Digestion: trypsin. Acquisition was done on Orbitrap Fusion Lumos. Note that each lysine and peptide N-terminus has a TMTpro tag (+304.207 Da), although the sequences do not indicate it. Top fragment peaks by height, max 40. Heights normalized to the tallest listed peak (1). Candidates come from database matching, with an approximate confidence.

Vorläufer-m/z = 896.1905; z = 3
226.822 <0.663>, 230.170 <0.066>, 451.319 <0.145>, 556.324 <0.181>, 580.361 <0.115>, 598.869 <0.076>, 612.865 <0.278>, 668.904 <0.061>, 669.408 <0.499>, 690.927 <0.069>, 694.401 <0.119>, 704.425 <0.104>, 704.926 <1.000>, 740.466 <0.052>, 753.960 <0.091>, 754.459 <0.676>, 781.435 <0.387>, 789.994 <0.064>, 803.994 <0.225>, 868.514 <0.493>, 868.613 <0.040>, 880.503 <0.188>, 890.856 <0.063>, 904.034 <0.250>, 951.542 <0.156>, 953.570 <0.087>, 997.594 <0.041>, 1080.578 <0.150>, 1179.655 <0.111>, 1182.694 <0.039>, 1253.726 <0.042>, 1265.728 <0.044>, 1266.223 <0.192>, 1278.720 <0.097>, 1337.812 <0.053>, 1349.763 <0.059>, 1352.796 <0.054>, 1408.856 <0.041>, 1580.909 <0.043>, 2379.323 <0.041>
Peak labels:
451.319 y1
556.324 b4^2
580.361 y2
612.865 b5^2
669.408 b6^2
694.401 y3
704.926 b7^2
754.459 b8^2
781.435 y4
803.994 b9^2
868.514 b10^2
880.503 y5
904.034 b11^2
951.542 y6
953.570 b12^2
1080.578 y7
1179.655 y8
1278.720 y9
1337.812 b6
1349.763 y10
1408.856 b7
Putative IDs: {"MNKEILAVVEAVSNEK": "confident"}
Mods: only the fixed ones
Elemental formula: C100[13C]21H207N23[15N]6O35S
Error: -2.2 ppm
Matched intensity: 74%
Backbone bonds with an ion: 12 of 15
Measured neutral mass: 2685.550 Da
Order not fixed by the main ion series: M1-E4